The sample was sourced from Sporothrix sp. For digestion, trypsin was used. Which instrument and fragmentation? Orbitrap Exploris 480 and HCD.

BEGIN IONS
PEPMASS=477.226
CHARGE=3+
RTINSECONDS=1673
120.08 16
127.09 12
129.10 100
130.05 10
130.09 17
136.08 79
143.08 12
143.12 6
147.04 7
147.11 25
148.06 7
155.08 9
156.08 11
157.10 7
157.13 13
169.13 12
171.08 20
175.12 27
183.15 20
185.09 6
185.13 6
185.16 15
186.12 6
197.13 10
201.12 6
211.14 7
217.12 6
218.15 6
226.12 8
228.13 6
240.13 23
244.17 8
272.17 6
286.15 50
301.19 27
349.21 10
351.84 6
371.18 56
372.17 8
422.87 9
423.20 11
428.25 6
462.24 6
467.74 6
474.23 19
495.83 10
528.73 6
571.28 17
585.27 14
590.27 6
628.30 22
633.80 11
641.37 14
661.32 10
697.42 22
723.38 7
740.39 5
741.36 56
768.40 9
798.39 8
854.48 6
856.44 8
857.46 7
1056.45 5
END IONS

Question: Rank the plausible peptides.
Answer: YPLEEHAEENAK
Assignment confidence: almost certain, 99%

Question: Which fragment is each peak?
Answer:
147.11,y1 +K
218.15,y2 +A
590.27,y5 +EEN
661.32,y6 +A
798.39,y7 +H
1056.45,y9 +EE
528.73,y9++
585.27,y10++ +L
633.80,y11++ +P
422.87,y11+++
129.10,y1-H2O
130.09,y1-NH3
201.12,y2-NH3
136.08,imm Y
423.20,y11+++ M+1